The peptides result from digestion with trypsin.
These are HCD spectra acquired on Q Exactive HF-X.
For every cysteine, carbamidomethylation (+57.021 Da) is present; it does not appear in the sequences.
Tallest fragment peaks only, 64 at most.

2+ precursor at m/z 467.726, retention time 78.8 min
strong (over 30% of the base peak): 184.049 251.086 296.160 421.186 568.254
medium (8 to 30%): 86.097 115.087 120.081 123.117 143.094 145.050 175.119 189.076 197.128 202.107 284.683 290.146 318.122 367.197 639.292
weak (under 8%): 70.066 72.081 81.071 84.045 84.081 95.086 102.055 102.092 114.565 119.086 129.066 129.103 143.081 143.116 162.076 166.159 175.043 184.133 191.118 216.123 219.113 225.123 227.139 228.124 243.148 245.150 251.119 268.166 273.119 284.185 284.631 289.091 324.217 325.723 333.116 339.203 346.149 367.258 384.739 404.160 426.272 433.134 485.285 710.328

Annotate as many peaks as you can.
568.25 y4, 296.16 b3, 421.19 y3, 175.12 y1, 197.13 a2, 639.29 y5, 120.08 imm(F), 86.10 imm(L/I), 290.15 y2, 367.20 b4, 268.17 a3, 710.33 y6, 284.63 y4²⁺, 225.12 b2, 339.20 a4, 273.12 y2-NH3, 404.16 y3-NH3, 84.05 a1

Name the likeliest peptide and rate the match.
* (pyro)-QIAAFMDR: very strong

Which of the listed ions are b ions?
b2, b3 and b4.

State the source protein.
Serine hydroxymethyltransferase (SHMT2, D8LFD6), residues 404 to 411.

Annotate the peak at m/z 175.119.
m/z 175.119 is assigned as y1, that is, the last residue (R), charge 1+.